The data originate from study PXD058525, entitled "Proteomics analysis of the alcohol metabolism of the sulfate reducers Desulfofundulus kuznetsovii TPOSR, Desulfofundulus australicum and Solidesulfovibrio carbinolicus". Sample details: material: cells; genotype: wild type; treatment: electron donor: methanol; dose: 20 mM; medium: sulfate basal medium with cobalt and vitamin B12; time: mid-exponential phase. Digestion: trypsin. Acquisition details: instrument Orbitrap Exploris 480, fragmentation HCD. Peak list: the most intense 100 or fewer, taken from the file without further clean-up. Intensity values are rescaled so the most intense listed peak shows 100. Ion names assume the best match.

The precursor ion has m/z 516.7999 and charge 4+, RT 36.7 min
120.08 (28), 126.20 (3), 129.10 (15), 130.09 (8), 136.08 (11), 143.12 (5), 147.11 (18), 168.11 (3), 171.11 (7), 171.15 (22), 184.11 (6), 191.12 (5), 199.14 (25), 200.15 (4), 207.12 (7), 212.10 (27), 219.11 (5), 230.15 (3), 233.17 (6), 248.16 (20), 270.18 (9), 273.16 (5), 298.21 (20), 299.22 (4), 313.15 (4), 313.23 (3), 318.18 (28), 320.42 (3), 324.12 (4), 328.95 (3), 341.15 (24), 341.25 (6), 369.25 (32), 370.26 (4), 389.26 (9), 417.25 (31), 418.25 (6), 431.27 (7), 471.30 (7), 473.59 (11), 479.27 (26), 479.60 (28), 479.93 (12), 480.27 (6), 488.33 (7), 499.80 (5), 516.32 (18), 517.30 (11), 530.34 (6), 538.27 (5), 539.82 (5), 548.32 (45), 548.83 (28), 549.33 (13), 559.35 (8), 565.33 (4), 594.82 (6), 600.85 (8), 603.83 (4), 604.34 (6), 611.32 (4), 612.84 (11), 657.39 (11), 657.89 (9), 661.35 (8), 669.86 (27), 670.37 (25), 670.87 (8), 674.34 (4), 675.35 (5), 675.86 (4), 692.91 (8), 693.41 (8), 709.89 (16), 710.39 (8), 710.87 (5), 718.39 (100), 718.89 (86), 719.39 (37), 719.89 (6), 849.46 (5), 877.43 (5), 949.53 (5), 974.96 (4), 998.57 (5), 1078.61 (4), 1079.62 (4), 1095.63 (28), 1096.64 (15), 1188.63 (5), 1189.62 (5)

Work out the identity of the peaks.
147.11 (y1); 248.16 (y2); 559.35 (y5); 998.57 (y8); 499.80 (y8++); 1095.63 (y9); 548.32 (y9++); 612.84 (y10++); 669.86 (y11++); 718.39 (y12++); 479.27 (y12+++); 199.14 (b2); 298.21 (b3); 369.25 (b4); 129.10 (y1-H2O); 130.09 (y1-NH3); 230.15 (y2-H2O); 1078.61 (y9-NH3); 539.82 (y9-NH3++); 603.83 (y10-H2O++); 604.34 (y10-NH3++); 661.35 (y11-NH3++); 709.89 (y12-NH3++); 171.15 (a2); 341.25 (a4); 143.12 (VA-CO internal); 171.11 (VA internal); 184.11 (PN-CO internal); 191.12 (AF-CO internal); 212.10 (PN internal); 219.11 (AF internal); 270.18 (VVA internal); 318.18 (VAF internal); 341.15 (PNE internal); 417.25 (VVAF internal); 431.27 (VAFI internal); 120.08 (imm(F)); 200.15 (b2 13C); 299.22 (b3 13C); 370.26 (b4 13C); 418.25 (VVAF internal 13C); 479.60 (y12+++ 13C); 479.93 (y12+++ 13C2); 480.27 (y12+++ 13C3); 548.83 (y9++ 13C); 549.33 (y9++ 13C2); 670.37 (y11++ 13C); 670.87 (y11++ 13C2); 710.39 (y12-NH3++ 13C); 718.89 (y12++ 13C); 719.39 (y12++ 13C2); 719.89 (y12++ 13C3); 1079.62 (y9-NH3 13C); 1096.64 (y9 13C)

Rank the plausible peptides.
  VVVAFIPNEPPRWPTLTK | very high

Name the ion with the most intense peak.
Ion y12++ is the peak at m/z 718.39: the last 12 residues (PNEPPRWPTLTK), charge 2+.

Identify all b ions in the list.
b2, b3 and b4.